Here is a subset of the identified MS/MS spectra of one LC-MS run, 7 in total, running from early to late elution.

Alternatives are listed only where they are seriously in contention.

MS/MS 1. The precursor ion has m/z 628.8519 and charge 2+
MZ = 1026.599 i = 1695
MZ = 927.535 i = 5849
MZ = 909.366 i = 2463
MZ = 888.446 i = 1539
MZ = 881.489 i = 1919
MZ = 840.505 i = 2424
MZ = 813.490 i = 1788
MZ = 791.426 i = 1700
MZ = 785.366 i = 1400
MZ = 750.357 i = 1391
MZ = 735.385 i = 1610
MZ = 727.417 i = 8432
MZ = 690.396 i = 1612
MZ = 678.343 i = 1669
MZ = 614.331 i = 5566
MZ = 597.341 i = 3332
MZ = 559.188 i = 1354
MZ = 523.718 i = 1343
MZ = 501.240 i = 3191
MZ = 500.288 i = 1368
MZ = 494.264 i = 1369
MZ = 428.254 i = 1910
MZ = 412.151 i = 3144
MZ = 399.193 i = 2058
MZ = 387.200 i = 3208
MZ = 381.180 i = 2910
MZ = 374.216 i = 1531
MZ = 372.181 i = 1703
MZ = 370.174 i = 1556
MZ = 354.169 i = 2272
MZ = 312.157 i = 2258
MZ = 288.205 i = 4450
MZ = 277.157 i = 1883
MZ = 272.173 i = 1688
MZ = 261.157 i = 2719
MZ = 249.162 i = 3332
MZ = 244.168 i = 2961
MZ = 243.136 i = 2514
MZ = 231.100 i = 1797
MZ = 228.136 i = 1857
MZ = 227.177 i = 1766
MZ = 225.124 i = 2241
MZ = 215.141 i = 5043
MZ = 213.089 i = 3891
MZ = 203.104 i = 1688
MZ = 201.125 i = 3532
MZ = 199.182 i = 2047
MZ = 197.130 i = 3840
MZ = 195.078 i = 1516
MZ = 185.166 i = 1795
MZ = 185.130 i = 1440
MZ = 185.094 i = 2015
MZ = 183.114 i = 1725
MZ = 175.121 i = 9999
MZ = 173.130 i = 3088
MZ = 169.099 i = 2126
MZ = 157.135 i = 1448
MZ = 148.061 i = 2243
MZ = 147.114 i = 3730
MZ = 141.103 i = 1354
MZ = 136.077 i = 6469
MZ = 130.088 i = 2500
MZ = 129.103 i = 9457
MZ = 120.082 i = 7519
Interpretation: ETVSILLNPDR 99%
Backbone bonds with an ion: 8 of 10 | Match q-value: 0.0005 | Protein's organism: Homo sapiens | Measured neutral mass: 1255.689 Da
Labelled peaks:
mz,ion
175.121,y(1)
203.104,a(2)
213.089,b(2)-18
231.100,b(2)
312.157,b(3)-18
370.174,y(3)-17
387.200,y(3)
399.193,b(4)-18
501.240,y(4)
614.331,y(5)
727.417,y(6)
840.505,y(7)
927.535,y(8)
1026.599,y(9)

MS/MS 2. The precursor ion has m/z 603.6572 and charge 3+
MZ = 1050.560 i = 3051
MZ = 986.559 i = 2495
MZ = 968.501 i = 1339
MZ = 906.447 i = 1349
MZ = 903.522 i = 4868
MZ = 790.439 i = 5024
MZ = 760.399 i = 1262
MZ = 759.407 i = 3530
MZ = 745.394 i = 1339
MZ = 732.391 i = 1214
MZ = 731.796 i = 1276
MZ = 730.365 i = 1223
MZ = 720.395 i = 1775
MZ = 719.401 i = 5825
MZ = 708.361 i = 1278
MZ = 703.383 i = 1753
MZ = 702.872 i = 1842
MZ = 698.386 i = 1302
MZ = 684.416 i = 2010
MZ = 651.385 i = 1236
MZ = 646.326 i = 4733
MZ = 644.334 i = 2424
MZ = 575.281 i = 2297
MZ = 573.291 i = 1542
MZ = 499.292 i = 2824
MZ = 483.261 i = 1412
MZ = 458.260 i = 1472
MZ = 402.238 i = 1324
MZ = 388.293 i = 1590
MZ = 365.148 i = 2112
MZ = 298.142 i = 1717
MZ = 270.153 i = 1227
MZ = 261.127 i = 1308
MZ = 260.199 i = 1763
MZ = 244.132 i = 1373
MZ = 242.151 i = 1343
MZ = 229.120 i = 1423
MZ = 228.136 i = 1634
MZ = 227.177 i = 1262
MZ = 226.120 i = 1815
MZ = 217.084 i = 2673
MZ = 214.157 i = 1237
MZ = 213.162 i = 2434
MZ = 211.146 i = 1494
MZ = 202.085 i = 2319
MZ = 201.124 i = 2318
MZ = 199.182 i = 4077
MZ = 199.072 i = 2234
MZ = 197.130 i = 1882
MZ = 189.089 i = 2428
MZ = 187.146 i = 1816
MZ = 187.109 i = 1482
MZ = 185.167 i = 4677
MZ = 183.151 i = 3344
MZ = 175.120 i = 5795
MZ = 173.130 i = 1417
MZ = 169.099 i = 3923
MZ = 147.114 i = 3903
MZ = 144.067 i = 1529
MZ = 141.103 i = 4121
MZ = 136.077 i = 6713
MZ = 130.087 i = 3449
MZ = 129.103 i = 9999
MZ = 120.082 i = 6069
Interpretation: APISNYIM[Oxidation]LADTDKIK 99%
Backbone bonds with an ion: 10 of 15 | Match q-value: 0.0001 | Protein's organism: Homo sapiens | Measured neutral mass: 1807.950 Da
Labelled peaks:
mz,ion
129.103,y(1)-18
130.087,y(1)-17
136.077,immonium Y
141.103,a(2)
147.114,y(1)
169.099,b(2)
260.199,y(2)
365.148,int SNY
388.293,y(3)
483.261,b(5)
646.326,b(6)
719.401,y(6)
759.407,b(7)
790.439,y(7)
903.522,y(8)
906.447,b(8)
986.559,y(9)-64
1050.560,y(9)

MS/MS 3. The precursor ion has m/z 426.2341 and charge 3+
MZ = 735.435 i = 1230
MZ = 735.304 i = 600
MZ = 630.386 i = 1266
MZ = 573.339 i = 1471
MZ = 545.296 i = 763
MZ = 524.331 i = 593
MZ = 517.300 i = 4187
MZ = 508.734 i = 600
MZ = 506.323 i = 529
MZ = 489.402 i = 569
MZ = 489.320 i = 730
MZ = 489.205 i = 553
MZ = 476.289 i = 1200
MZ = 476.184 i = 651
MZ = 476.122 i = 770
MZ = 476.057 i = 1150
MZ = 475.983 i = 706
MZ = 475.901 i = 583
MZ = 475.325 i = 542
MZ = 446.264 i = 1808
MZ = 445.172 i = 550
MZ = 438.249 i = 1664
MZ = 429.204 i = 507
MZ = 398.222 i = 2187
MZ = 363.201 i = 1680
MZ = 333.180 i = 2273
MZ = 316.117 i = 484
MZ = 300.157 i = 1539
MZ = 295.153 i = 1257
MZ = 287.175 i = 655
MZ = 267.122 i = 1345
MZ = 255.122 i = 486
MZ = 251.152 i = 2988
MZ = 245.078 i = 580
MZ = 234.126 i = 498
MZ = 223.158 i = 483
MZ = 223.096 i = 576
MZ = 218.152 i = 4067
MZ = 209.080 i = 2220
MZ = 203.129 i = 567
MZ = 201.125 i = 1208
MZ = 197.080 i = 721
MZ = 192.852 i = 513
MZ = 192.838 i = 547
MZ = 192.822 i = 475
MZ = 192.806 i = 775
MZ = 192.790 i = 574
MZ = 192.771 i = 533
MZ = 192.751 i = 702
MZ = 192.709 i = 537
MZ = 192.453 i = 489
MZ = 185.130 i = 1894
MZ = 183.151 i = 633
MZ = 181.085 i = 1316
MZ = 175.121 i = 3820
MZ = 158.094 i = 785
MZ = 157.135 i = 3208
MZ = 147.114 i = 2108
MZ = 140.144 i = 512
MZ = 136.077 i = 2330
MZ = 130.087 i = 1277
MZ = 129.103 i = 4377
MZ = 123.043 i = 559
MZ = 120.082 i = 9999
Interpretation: ALEDAFLAIDAK 99%
Backbone bonds with an ion: 8 of 11 | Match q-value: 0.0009 | Protein's organism: Homo sapiens | Measured neutral mass: 1275.680 Da
Labelled peaks:
mz,ion
120.082,immonium F
129.103,y(1)-18
130.087,y(1)-17
147.114,y(1)
157.135,a(2)
185.130,b(2)
201.125,y(2)-17
218.152,y(2)
300.157,int AID
316.117,int EDA
333.180,y(3)
429.204,b(4)
446.264,y(4)
517.300,y(5)
630.386,y(6)

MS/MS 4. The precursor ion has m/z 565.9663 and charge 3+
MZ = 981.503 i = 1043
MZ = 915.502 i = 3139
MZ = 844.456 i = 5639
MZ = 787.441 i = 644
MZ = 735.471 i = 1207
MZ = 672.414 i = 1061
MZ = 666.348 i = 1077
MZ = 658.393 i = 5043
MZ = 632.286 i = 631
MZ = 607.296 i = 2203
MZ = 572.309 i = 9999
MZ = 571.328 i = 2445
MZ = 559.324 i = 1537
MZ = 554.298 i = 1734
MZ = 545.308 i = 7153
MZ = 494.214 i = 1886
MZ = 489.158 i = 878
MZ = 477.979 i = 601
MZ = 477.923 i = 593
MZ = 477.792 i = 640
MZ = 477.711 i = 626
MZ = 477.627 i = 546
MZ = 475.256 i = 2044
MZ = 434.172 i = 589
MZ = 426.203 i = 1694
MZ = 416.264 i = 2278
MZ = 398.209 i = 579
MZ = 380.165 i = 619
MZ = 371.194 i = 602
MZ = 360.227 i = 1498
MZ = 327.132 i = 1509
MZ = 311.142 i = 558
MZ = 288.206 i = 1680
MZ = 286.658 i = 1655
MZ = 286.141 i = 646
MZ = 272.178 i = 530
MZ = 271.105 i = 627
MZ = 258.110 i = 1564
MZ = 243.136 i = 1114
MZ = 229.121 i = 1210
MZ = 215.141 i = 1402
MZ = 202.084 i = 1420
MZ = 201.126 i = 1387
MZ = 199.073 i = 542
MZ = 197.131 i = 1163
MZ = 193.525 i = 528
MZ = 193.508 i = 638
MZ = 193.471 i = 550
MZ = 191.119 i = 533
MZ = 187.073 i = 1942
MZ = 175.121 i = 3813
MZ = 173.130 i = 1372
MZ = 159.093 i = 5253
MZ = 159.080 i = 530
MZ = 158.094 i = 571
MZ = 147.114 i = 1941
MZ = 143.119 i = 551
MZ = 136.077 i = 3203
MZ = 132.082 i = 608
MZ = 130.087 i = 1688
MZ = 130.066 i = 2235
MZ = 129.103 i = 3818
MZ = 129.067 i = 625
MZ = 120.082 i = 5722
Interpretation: QELRFIQYWQER 85%
Backbone bonds with an ion: 5 of 11 | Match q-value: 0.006 | Measured neutral mass: 1694.877 Da
Labelled peaks:
mz,ion
120.082,immonium F
136.077,immonium Y
158.094,y(1)-17
159.093,immonium W
175.121,y(1)
258.110,b(2)
371.194,b(3)
787.441,b(6)
915.502,b(7)

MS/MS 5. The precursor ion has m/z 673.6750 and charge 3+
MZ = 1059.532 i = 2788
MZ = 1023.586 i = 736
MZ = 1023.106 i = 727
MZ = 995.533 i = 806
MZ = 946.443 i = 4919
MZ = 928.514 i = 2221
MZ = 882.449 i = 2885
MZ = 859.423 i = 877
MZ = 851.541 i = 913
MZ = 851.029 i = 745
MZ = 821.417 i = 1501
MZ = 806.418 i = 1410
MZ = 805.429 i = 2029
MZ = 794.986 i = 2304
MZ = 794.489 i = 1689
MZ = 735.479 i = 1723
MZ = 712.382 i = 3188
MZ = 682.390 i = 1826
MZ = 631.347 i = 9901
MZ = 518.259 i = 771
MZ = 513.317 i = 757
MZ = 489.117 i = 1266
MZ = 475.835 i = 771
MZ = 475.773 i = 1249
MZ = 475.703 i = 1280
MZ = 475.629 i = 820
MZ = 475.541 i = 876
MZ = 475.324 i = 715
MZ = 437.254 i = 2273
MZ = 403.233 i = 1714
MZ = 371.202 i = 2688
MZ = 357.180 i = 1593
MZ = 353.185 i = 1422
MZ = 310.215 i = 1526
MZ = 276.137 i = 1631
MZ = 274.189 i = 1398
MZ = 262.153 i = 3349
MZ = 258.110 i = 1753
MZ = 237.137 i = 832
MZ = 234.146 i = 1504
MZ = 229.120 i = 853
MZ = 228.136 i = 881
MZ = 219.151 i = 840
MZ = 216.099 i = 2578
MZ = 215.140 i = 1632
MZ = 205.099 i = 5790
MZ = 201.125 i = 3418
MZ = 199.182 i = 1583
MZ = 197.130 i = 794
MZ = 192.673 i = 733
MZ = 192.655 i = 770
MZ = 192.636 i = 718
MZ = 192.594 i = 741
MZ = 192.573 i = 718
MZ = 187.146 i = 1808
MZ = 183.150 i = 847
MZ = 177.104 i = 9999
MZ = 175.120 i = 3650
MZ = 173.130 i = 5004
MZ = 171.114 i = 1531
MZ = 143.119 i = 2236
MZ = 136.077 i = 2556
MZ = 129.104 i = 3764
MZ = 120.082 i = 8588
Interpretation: GFASQVEQLISM[Oxidation]GANVHSK 90%
Backbone bonds with an ion: 8 of 18 | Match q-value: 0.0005 | Protein's organism: Homo sapiens | Measured neutral mass: 2018.003 Da
Labelled peaks:
mz,ion
120.082,immonium F
129.104,y(1)-18
177.104,a(2)
205.099,b(2)
234.146,y(2)
276.137,b(3)
357.180,int QVE
371.202,y(3)
712.382,y(7)
859.423,y(8)
882.449,y(9)-64
946.443,y(9)
995.533,y(10)-64
1059.532,y(10)

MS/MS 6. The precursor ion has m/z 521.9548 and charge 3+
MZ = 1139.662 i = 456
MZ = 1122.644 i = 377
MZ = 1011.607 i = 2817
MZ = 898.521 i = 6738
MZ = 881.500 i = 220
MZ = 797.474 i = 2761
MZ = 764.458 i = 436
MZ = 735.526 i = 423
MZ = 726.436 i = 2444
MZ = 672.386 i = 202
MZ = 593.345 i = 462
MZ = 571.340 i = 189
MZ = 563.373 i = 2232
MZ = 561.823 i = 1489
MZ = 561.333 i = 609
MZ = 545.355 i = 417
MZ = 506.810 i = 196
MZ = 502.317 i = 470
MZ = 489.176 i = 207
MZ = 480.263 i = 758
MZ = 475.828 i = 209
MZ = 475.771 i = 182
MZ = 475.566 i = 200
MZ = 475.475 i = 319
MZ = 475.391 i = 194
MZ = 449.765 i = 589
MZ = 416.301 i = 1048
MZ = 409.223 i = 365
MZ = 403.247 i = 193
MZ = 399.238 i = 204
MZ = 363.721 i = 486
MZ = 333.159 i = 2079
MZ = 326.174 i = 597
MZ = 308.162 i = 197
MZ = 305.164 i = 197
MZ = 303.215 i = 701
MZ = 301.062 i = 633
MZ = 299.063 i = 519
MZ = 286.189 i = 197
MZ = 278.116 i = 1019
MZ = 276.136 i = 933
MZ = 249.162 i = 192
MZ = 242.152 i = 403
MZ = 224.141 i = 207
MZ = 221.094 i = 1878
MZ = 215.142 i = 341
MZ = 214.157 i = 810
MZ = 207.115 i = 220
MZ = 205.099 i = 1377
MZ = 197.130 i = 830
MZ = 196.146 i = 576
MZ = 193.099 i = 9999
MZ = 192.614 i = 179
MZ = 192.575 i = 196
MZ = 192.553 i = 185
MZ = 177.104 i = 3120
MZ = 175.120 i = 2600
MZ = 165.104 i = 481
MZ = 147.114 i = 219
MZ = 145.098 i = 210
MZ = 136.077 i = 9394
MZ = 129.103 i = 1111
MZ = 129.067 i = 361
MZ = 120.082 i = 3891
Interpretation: GYGFQITAYFLKR 99%
Backbone bonds with an ion: 11 of 12 | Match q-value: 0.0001 | Protein's organism: Homo sapiens | Measured neutral mass: 1562.843 Da
Labelled peaks:
mz,ion
120.082,immonium F
136.077,immonium Y
175.120,y(1)
177.104,int GF-28
193.099,a(2)
197.130,int IT-18
205.099,int GF
214.157,int QI-28
215.142,int IT
221.094,b(2)
242.152,int QI
276.136,int FQ
278.116,b(3)
286.189,y(2)-17
303.215,y(2)
333.159,int GFQ
363.721,y(5)(2+)
399.238,y(6)(2+)
416.301,y(3)
449.765,y(7)(2+)
561.333,y(9)-18(2+)
561.823,y(9)-17(2+)
563.373,y(4)
672.386,y(11)(2+)
726.436,y(5)
797.474,y(6)
881.500,y(7)-17
898.521,y(7)
1011.607,y(8)
1122.644,y(9)-17
1139.662,y(9)

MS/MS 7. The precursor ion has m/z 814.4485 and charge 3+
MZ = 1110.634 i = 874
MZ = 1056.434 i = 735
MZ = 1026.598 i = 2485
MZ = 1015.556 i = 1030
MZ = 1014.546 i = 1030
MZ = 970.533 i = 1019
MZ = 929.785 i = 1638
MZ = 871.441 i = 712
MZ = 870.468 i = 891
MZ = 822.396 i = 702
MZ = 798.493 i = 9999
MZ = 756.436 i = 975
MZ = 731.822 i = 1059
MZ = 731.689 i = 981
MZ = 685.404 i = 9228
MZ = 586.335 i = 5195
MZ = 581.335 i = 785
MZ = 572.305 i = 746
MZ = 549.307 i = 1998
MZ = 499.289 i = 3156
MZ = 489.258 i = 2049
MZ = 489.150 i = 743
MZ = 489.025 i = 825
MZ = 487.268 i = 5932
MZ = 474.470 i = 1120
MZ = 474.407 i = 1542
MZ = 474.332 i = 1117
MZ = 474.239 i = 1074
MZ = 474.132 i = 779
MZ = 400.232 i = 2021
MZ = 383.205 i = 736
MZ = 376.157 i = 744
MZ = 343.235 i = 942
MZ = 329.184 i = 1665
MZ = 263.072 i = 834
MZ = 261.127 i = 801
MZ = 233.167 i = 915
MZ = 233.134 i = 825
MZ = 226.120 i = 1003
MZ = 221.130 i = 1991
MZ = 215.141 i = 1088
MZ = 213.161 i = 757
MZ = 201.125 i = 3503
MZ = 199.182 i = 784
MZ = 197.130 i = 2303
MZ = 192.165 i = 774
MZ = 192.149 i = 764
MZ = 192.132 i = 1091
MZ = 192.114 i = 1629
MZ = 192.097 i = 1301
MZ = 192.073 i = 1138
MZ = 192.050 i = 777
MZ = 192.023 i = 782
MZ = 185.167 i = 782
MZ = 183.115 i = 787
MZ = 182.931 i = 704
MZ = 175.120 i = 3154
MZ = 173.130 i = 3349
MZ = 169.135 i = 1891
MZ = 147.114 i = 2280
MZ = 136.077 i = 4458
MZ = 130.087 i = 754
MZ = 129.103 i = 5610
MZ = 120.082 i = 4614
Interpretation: NKETVLANVEGLM[Oxidation]DIIVVSPQR 90%
Backbone bonds with an ion: 10 of 21 | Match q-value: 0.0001 | Protein's organism: Homo sapiens | Measured neutral mass: 2440.324 Da
Labelled peaks:
mz,ion
175.120,y(1)
226.120,b(2)-17
376.157,int LM[Oxidation]D
383.205,y(3)-17
400.232,y(3)
487.268,y(4)
572.305,b(5)
586.335,y(5)
685.404,y(6)
756.436,b(7)
798.493,y(7)
870.468,b(8)
1026.598,y(9)

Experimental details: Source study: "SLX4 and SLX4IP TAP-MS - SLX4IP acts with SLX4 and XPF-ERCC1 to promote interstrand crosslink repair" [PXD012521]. Species sampled: Homo sapiens. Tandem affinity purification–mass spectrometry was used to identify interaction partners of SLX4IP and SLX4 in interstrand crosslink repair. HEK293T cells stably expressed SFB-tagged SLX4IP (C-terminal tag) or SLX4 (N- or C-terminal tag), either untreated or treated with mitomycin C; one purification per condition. Experimental condition: strain: HEK293T; material: cells; genotype: stable expression of C-terminal SFB-tagged SLX4IP; treatment: untreated; extract: tandem affinity purification (streptavidin and S-protein beads). Digestion of the proteins employed trypsin. Instrument and fragmentation method: Q Exactive, HCD.